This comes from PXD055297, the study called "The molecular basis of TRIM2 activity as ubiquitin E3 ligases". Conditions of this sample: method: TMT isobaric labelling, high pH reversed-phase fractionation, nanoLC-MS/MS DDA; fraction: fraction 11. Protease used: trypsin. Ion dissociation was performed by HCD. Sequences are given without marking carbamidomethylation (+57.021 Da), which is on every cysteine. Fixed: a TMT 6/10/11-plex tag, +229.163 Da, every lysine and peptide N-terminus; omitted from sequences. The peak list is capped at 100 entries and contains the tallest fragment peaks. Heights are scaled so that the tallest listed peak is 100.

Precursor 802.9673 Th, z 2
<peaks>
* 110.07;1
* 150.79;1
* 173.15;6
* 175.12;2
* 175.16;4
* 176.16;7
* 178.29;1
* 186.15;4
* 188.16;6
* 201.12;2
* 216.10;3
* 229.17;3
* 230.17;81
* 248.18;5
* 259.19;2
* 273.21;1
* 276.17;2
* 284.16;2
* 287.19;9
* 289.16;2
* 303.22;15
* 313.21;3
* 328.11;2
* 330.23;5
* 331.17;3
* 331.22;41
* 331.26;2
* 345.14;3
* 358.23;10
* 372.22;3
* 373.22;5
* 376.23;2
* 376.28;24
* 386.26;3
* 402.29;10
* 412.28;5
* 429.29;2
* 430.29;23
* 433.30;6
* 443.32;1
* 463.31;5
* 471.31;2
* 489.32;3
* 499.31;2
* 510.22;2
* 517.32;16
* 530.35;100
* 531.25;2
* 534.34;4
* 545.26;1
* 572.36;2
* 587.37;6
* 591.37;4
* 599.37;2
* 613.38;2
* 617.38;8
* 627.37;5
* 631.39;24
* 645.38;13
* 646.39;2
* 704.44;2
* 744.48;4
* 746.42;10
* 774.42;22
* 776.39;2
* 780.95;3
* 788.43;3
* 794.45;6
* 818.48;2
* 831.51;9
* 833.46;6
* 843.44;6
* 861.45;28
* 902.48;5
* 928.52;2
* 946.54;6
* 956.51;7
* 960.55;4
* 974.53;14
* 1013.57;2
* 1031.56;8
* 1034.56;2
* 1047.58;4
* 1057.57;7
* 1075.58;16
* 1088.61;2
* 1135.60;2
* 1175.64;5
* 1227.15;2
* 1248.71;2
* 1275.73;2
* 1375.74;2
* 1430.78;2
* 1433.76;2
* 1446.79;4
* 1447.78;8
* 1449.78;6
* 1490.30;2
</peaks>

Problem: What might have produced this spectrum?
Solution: TVSQESLTPGK
Confidence in the match: 99%

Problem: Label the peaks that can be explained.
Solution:
* 201.12 = SL internal
* 216.10 = SQ internal
* 230.17 = cleaved tag
* 303.22 = a1
* 331.22 = b1
* 345.14 = SQE internal
* 376.28 = y1
* 402.29 = a2
* 412.28 = b2-18
* 430.29 = b2
* 433.30 = y2
* 489.32 = a3
* 499.31 = b3-18
* 517.32 = b3
* 530.35 = y3
* 613.38 = y4-18
* 617.38 = a4
* 627.37 = b4-18
* 631.39 = y4
* 645.38 = b4
* 744.48 = y5
* 746.42 = a5
* 774.42 = b5
* 794.45 = parent-17^2+
* 831.51 = y6
* 833.46 = a6
* 843.44 = b6-18
* 861.45 = b6
* 946.54 = a7
* 956.51 = b7-18
* 960.55 = y7
* 974.53 = b7
* 1057.57 = b8-18
* 1075.58 = b8
* 1088.61 = y8
* 1175.64 = y9

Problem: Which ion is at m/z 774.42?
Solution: m/z 774.42 is labelled b5, which refers to the first 5 residues (TVSQE), charge 1+.